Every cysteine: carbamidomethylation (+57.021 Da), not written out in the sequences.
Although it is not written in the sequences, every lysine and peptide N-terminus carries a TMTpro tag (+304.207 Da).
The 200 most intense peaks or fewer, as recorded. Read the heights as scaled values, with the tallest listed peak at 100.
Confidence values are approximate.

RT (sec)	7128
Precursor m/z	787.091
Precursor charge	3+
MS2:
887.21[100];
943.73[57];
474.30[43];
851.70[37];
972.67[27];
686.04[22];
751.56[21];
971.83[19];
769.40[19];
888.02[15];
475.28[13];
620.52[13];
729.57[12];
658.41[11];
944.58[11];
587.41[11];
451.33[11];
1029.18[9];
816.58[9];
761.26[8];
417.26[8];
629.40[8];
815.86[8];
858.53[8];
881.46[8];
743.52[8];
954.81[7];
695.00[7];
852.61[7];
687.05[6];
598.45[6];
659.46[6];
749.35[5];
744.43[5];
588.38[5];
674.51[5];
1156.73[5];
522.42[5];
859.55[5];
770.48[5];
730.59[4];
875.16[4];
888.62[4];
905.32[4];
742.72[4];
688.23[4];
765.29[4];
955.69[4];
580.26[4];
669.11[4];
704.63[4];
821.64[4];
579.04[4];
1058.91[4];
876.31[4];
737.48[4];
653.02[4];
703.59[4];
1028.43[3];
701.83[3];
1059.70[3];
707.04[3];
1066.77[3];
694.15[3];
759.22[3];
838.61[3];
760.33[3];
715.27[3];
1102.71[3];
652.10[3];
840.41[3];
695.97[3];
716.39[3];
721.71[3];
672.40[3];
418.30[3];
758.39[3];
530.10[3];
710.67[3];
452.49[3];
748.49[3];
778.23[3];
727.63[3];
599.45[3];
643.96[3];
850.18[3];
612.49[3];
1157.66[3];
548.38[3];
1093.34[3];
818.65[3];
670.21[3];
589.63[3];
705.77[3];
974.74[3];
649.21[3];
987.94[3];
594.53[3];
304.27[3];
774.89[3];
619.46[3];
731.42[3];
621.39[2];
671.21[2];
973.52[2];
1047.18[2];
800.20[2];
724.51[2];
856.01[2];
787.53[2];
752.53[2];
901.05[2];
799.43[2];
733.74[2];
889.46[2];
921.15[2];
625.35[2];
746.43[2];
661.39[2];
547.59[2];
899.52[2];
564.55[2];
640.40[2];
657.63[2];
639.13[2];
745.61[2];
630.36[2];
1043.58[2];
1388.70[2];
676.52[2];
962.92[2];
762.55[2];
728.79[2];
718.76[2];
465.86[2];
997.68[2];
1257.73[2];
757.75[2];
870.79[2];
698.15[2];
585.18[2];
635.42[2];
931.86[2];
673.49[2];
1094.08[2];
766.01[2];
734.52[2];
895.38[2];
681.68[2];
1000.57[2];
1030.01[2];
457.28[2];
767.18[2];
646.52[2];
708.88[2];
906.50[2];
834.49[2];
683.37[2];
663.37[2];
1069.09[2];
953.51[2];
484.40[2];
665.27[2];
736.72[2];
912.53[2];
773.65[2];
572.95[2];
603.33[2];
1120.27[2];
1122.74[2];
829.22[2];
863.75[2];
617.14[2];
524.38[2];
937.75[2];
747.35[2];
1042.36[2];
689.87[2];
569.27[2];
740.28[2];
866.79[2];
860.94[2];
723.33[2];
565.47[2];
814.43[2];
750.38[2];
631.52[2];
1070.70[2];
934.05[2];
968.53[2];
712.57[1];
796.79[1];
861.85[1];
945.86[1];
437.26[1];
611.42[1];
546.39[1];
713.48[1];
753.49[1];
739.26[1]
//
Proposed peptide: GYFEELITMLEAALGLER
Confidence: 90%
Lower-ranked matches: n/a
Modifications: only the fixed ones
Elemental formula: C101[13C]7H172N22[15N]2O32S
Intensity explained: 40%
Backbone bonds with an ion: 12 of 17
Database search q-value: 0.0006
Organism: Homo sapiens
Residues whose order the peaks leave open: G1-F3, E4-L6, E17-R18
Fragment annotation: y(2) at 304.27, y(3) at 417.26, y(3) iso1 at 418.30, y(4) at 474.30, y(4) iso1 at 475.28, y(5) at 587.41, y(5) iso1 at 588.38, y(6) at 658.41, y(6) iso1 at 659.46, b(3) at 672.40, b(9)-H2O^2 at 686.04, y(7) at 729.57, y(7) iso1 at 730.59, b(10)^2 at 751.56, b(12)^2 at 851.70, y(8) at 858.53, y(8) iso1 at 859.55, b(13)^2 at 887.21, b(14)^2 at 943.73, b(6) at 1043.58, y(10) at 1102.71, b(7) at 1156.73, b(7) iso1 at 1157.66, b(8) at 1257.73, b(9) at 1388.70

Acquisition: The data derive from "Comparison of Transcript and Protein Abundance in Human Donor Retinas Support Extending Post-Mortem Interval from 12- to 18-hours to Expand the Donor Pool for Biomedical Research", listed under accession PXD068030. In terms of species, the sample is from Homo sapiens. Experimental condition: material: retina (macular punch inferior to fovea); mixed in multiplex: post-mortem interval 12 h and 18 h, 7 donors; fraction: high pH fraction 50% acetonitrile. Proteolysis was carried out with trypsin. How were the spectra acquired? On Orbitrap Eclipse, using CID. The fragment scans are low resolution (about ±0.5 m/z).